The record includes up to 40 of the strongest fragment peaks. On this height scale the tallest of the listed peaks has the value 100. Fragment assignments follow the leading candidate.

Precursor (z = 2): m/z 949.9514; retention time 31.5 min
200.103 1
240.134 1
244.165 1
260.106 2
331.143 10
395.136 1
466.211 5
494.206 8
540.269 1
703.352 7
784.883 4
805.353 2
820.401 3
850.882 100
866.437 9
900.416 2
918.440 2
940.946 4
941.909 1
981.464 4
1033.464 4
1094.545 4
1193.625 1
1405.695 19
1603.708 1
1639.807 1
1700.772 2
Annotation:
y13: 1405.695
b3: 331.143
y8: 866.437
b4: 494.206
y13++: 703.352
a4: 466.211
y9: 981.464
prec-H2O++: 940.946
y10: 1094.545
y14++: 784.883
b9: 1033.464
y15++: 820.401
b2: 260.106
b7: 805.353
b8: 918.440
y16++: 900.416
y2: 244.165
internal PDVID: 540.269
y11: 1193.625
y15: 1639.807
internal C[+57.0215]AY: 395.136
Sequences that fit:
1. VC[+57.0215]AYPDVIDPSAHETPK | high
Modifications: carbamidomethylation on C2 | Chemical formula: C83H127N21O28S | Theoretical neutral mass: 1897.8880 Da | Precursor mass error: +0.1 ppm | Intensity explained: 47% | Cleavages seen: 9 of 16 | Order not fixed by the main ion series: P5-D6, P10-T15, P16-K17

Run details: Conditions of this sample: run type: standard. These are HCD spectra. Source: synthetic peptides.